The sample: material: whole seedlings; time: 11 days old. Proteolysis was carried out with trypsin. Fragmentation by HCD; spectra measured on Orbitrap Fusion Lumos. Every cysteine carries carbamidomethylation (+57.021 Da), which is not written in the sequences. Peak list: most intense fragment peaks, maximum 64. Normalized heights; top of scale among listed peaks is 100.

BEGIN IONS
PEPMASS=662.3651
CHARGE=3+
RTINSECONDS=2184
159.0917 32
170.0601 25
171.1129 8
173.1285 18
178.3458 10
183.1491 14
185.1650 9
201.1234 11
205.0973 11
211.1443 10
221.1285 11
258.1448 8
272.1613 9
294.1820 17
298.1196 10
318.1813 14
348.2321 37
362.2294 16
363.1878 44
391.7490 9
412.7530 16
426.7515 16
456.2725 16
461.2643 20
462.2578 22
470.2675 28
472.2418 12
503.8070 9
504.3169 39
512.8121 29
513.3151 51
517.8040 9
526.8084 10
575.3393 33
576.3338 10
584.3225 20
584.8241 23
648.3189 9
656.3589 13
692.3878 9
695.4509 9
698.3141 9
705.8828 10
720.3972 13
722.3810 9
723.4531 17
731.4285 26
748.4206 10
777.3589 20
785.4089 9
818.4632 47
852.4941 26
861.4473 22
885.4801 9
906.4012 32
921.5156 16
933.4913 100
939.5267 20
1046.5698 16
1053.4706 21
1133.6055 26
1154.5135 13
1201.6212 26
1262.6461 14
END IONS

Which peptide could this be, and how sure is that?
  LRKDPLESIDSGVLVSEK: 0.90

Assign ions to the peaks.
363.1878 y3; 462.2578 y4; 575.3393 y5; 731.4285 y7; 818.4632 y8; 933.4913 y9; 1046.5698 y10; 1133.6055 y11; 1262.6461 y12; 513.3151 b4; 723.4531 b6; 362.2294 b6²⁺; 852.4941 b7; 426.7515 b7²⁺; 939.5267 b8; 470.2675 b8²⁺; 526.8084 b9²⁺; 584.3225 b10²⁺; 705.8828 b13²⁺; 258.1448 y2-H2O; 785.4089 y15-H2O²⁺; 921.5156 b8-H2O; 461.2643 b8-H2O²⁺; 517.8040 b9-H2O²⁺; 173.1285 SI-CO internal; 183.1491 PL-CO internal; 201.1234 SI internal; 211.1443 PL internal; 584.8241 b10²⁺+i
Further peaks fit a co-eluting peptide: GLTFEENMVER [z=2] - 171.1129 b2; 272.1613 b3; 777.3589 y6; 906.4012 y7; 1053.4706 y8; 1154.5135 y9